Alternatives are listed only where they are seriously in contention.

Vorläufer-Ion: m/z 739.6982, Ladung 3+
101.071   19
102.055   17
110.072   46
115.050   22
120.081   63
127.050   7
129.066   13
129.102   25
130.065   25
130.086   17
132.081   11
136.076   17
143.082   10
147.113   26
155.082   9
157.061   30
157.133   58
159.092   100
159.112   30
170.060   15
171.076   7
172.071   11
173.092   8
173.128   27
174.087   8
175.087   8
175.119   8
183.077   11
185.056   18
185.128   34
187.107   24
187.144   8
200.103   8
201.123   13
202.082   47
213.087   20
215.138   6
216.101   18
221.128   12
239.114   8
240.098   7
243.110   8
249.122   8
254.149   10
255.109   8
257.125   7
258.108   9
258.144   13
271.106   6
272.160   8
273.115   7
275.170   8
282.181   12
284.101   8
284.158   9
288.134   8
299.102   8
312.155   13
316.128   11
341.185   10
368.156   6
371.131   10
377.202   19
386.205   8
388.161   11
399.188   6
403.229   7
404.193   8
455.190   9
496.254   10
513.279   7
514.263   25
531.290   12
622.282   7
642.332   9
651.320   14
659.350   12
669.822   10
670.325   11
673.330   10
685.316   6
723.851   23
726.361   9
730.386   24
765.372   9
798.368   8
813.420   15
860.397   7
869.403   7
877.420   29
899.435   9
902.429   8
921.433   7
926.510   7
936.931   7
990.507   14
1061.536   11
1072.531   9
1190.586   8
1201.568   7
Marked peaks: 147.113 y1; 275.170 y2; 403.229 y3; 531.290 y4; 659.350 y5; 730.386 y6; 877.420 y7; 990.507 y8; 1061.536 y9; 1190.586 y10; 185.128 b2; 272.160 b3; 899.435 b10; 129.102 y1-H2O; 130.086 y1-NH3; 258.144 y2-NH3; 386.205 y3-NH3; 513.279 y4-H2O; 514.263 y4-NH3; 813.420 y7-CH4SO; 860.397 y7-NH3; 926.510 y8-CH4SO; 651.320 y11-NH3++; 765.372 y14-H2O++; 921.433 y17-NH3++; 254.149 b3-H2O; 341.185 b4-H2O; 157.133 a2; 312.155 int(PDV); 399.188 int(SPDV); 101.071 immonium Q; 102.055 immonium E
Putative peptide: ALSSPDVSAAQEAIM[+15.9949]AQQQQK (firm, 99%)
Calculated mass: 2216.0743 Da
Precursor mass error: -0.7 ppm
Share of listed intensity explained: 33%
Bonds covered: 13 of 20
Source protein: Lysine-specific demethylase 5 (Kdm5, Q9VMJ7)
Position in protein: 1399-1419
Observed mass: 2216.073 Da
Residues whose order the peaks leave open: A1-L2, S4-A10

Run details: The sample comes from Drosophila melanogaster. The protease here was trypsin. The fragmentation method was HCD, and the measurements were made on Q Exactive.